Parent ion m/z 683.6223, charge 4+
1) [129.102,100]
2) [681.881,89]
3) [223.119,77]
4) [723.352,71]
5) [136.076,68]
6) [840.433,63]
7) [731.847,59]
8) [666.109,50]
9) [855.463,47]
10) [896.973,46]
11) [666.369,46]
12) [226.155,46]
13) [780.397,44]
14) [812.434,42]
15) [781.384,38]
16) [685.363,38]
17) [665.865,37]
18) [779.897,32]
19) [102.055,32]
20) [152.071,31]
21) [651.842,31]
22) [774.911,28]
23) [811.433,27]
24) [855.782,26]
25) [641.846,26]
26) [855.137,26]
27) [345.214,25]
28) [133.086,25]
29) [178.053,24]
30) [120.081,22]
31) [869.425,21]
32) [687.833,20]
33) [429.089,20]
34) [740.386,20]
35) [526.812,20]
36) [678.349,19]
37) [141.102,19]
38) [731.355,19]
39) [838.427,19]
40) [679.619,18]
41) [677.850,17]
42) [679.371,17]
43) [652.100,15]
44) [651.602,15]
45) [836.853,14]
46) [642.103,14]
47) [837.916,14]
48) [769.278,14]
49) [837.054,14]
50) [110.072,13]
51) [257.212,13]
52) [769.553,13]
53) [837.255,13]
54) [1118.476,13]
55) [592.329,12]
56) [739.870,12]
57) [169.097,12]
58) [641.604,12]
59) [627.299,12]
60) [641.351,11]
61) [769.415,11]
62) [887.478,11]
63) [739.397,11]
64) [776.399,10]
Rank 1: APKSQDLAKIMADIRAQYDELARK
Est. probability: 99%
Next best: n/a
Molecular formula: C118H199N35O37S
Theoretical neutral mass: 2730.4487 Da
Precursor error: +4.2 ppm
Matched intensity: 43%
Protein match: Keratin, type I cytoskeletal 18 (KRT18, P05783)
Location: 239-262
Species: Homo sapiens
Measured neutral mass: 2730.460 Da
Order not fixed by the main ion series: S4-L7, I14-A16, Q17-K24
Explained peaks:
1) [129.102,100] [y1-H2O]
2) [681.881,89] [y11++]
3) [223.119,77] [unassigned]
4) [723.352,71] [unassigned]
5) [136.076,68] [imm Y]
6) [840.433,63] [y14++]
7) [731.847,59] [unassigned]
8) [666.109,50] [unassigned]
9) [855.463,47] [b16++]
10) [896.973,46] [y15++]
11) [666.369,46] [unassigned]
12) [226.155,46] [unassigned]
13) [780.397,44] [unassigned]
14) [812.434,42] [y21+++]
15) [781.384,38] [unassigned]
16) [685.363,38] [b13++]
17) [665.865,37] [y23++++]
18) [779.897,32] [unassigned]
19) [102.055,32] [imm E]
20) [152.071,31] [unassigned]
21) [651.842,31] [unassigned]
22) [774.911,28] [y13++]
23) [811.433,27] [b8]
24) [855.782,26] [unassigned]
25) [641.846,26] [unassigned]
26) [855.137,26] [y22+++]
27) [345.214,25] [unassigned]
28) [133.086,25] [unassigned]
29) [178.053,24] [unassigned]
30) [120.081,22] [unassigned]
31) [869.425,21] [unassigned]
32) [687.833,20] [unassigned]
33) [429.089,20] [unassigned]
34) [740.386,20] [b7]
35) [526.812,20] [b10++]
36) [678.349,19] [unassigned]
37) [141.102,19] [a2]
38) [731.355,19] [unassigned]
39) [838.427,19] [unassigned]
40) [679.619,18] [parent-NH3++++ M+1]
41) [677.850,17] [unassigned]
42) [679.371,17] [parent-NH3++++]
43) [652.100,15] [unassigned]
44) [651.602,15] [unassigned]
45) [836.853,14] [unassigned]
46) [642.103,14] [unassigned]
47) [837.916,14] [unassigned]
48) [769.278,14] [unassigned]
49) [837.054,14] [unassigned]
50) [110.072,13] [unassigned]
51) [257.212,13] [unassigned]
52) [769.553,13] [unassigned]
53) [837.255,13] [unassigned]
54) [1118.476,13] [unassigned]
55) [592.329,12] [b11++]
56) [739.870,12] [unassigned]
57) [169.097,12] [b2]
58) [641.604,12] [unassigned]
59) [627.299,12] [unassigned]
60) [641.351,11] [unassigned]
61) [769.415,11] [unassigned]
62) [887.478,11] [y23+++]
63) [739.397,11] [y12++]
64) [776.399,10] [unassigned]

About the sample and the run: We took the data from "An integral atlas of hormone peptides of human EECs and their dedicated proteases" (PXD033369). Sample: Homo sapiens. The sample: genotype: CPE knockout. Which protease was used? None; the peptides were measured undigested. Run on Orbitrap Exploris 480.